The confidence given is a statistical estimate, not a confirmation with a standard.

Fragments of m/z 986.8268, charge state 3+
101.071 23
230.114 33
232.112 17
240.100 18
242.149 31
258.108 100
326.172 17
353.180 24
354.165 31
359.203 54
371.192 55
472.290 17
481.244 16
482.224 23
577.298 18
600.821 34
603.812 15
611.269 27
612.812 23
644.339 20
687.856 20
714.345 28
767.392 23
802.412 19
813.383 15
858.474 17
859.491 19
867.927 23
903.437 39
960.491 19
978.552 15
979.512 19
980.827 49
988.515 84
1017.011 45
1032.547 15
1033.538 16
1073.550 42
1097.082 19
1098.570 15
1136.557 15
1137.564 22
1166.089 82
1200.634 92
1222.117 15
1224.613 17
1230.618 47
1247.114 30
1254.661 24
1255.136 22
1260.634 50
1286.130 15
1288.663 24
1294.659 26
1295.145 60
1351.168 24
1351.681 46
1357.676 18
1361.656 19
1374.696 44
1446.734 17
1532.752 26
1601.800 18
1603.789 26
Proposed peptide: QEIQEGQINIAMASASSPASSGGSGKLPSR (0.99)
Chemical formula: C121H204N38O46S; Calculated monoisotopic mass: 2957.4513 Da; Mass error: +2.5 ppm; Explained intensity: 68%; Bond coverage: 18 of 29; Protein match: BRCA1-associated protein (BRAP, Q7Z569); Observed mass: 2957.459 Da; Order taken from the database: Q1-E2, N9-I10, S14-A15, P18-A19, G22-K26, P28-R30
Marked peaks: 101.071 -> a1+; 230.114 -> a2+; 240.100 -> b2-H2O+; 242.149 -> internal IQ; 258.108 -> b2+; 353.180 -> b3-H2O+; 354.165 -> b3-NH3+; 359.203 -> y3+; 371.192 -> b3+; 472.290 -> y4+; 481.244 -> b4-H2O+; 482.224 -> b4-NH3+; 600.821 -> y13++; 611.269 -> b5-NH3+; 644.339 -> y14++; 687.856 -> y15++; 802.412 -> y18++; 813.383 -> b7+; 858.474 -> y9+; 867.927 -> y19++; 903.437 -> y20++; 980.827 -> precursor-H2O+++; 1017.011 -> y22++; 1032.547 -> y11+; 1073.550 -> y23++; 1136.557 -> b10-NH3+; 1137.564 -> y24++; 1166.089 -> y25++; 1200.634 -> y13+; 1222.117 -> y26-NH3++; 1224.613 -> b11+; 1230.618 -> y26++; 1286.130 -> y27-NH3++; 1294.659 -> y27++; 1351.168 -> y28++; 1351.681 -> y28++ isotope; 1357.676 -> y15-NH3+; 1374.696 -> y15+; 1532.752 -> y17+; 1603.789 -> y18+

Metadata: Organism(s): Homo sapiens. Recorded for this sample: extract: whole proteome; method: triplex SILAC (light/medium/heavy), basic reversed-phase fractionation, Q Exactive; silac mix: light lenalidomide 1 uM, medium lenalidomide 10 uM, heavy DMSO; fraction: 04. Protease: trypsin. Tandem mass spectra were obtained by HCD.